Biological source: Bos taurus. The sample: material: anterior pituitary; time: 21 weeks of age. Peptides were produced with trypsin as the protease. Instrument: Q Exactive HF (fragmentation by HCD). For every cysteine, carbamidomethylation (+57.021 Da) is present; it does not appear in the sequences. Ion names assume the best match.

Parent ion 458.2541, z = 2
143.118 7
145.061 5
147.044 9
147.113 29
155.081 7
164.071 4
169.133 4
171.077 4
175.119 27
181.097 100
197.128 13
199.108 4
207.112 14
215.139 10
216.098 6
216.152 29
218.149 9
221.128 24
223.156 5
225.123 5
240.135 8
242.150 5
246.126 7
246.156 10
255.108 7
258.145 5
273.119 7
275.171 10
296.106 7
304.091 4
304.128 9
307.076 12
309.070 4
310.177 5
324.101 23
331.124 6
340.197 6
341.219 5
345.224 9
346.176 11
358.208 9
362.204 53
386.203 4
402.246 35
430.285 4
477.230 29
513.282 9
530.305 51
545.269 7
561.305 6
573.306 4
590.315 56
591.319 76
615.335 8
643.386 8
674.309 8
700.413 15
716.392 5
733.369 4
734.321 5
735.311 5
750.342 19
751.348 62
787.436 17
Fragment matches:
175.119  y1
216.098  b3
240.135  internal SGI-H2O
246.156  y2
255.108  b4-H2O
258.145  internal SGI
273.119  b4
345.224  y3
358.208  a5
386.203  b5
402.246  y4
513.282  y5-NH3
530.305  y5
643.386  y6
700.413  y7
787.436  y8
Assignment: GASGIQGVAR - 99%
Modified residues: none | Molecular formula: C37H66N14O13 | Calculated monoisotopic mass: 914.4934 Da | Precursor mass error: +0.3 ppm | Backbone bonds with an ion: 8 of 9 | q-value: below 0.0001 | Protein match: Calcyphosin (CAPS, Q0VCC0) | Residues: 19-28
Another precursor seems to contribute: YCLDSGAK [z=2] - y1 147.113, y2 218.149, y3 275.171, b2 324.101, y4 362.204, y5 477.230, y6 590.315, y7 750.342